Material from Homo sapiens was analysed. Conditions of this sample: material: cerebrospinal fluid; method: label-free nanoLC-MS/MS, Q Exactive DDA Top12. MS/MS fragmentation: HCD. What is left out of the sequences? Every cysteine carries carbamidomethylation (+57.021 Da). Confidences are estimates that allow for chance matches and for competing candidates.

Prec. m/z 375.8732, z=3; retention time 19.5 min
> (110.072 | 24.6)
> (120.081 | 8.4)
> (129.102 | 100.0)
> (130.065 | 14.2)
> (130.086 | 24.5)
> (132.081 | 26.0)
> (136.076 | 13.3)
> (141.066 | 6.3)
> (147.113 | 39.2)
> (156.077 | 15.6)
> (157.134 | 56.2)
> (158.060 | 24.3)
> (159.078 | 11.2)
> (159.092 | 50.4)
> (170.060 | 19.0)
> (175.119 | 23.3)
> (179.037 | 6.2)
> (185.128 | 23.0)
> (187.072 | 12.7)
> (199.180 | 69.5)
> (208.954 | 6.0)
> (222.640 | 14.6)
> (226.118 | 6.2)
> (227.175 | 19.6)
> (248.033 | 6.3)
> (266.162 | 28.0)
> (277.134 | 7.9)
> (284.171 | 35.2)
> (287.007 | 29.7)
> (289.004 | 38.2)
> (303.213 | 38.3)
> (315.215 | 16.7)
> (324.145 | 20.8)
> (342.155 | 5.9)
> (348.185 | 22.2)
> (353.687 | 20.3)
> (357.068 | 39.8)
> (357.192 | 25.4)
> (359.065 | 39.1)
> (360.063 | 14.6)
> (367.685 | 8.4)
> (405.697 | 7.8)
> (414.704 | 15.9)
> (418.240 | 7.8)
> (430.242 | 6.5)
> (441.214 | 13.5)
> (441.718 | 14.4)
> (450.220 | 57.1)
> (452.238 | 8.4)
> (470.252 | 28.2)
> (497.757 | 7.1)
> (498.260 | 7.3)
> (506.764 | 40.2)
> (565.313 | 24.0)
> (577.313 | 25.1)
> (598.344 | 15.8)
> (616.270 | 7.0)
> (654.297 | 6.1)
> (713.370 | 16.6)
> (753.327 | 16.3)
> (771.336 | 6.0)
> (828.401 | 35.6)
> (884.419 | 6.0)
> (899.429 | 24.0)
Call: ILADDKWHK
Reliability: confident, 99%
Competing matches: none found
Formula: C52H80N14O14 | Precursor mass error: -0.1 ppm | Share of listed intensity explained: 61% | Bond coverage: 8 of 8 | Protein match: Protein kinase C-binding protein NELL2 (NELL2, Q99435) | Protein positions: 144-152 | Stretches of unproven order: none
Assigned peaks: [(110.07, "imm H"), (129.10, "y(1)-H2O"), (130.09, "y(1)-NH3"), (147.11, "y(1)"), (157.13, "int LA-CO"), (159.08, "int AD-CO"), (159.09, "imm W"), (185.13, "int LA"), (187.07, "int AD"), (199.18, "a(2)"), (227.18, "b(2)"), (266.16, "y(2)-H2O"), (284.17, "y(2)"), (324.15, "int WH"), (348.19, "y(5)-H2O 2+"), (357.19, "y(5) 2+"), (405.70, "y(6)-H2O 2+"), (414.70, "y(6) 2+"), (441.21, "y(7)-H2O 2+"), (441.72, "y(7)-H2O 2+ M+1"), (450.22, "y(7) 2+"), (452.24, "y(3)-H2O"), (470.25, "y(3)"), (497.76, "y(8)-H2O 2+"), (498.26, "y(8)-H2O 2+ M+1"), (506.76, "y(8) 2+"), (598.34, "y(4)"), (713.37, "y(5)"), (828.40, "y(6)"), (899.43, "y(7)")]